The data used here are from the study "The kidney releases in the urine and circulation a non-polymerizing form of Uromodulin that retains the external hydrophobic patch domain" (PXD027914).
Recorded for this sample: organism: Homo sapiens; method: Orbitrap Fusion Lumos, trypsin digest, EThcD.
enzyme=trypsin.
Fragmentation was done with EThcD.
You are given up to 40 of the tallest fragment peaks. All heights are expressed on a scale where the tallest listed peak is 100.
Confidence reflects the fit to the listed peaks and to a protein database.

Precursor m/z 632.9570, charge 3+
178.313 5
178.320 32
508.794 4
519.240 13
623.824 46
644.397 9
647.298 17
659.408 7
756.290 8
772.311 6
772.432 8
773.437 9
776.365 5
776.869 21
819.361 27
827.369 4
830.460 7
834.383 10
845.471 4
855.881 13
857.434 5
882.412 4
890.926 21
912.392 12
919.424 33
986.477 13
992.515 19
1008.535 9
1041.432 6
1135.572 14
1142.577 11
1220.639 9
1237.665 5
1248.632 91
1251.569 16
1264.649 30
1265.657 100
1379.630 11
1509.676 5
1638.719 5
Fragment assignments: 819.361 z14 2+, 890.926 c16 2+, 776.869 c14 2+, 647.298 c6, 1251.569 z11, 855.881 y15 2+, 519.240 c5, 986.477 c9, 912.392 z8, 1142.577 c10, 1379.630 z12, 834.383 c15 2+, 756.290 z7, 1041.432 z9, 772.311 y7, 1509.676 z13+H, 1638.719 z14+H, 857.434 c8, 827.369 y14 2+, 882.412 b16 2+
Matches: {"VSGEEQLPERHDASDLD": 0.99}
Elemental formula: C77H121N23O33 | Precursor mass error: -0.3 ppm | Bond coverage: 10 of 16 | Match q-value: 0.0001 | Order taken from the database: V1-S2, L7-P8, H11-S14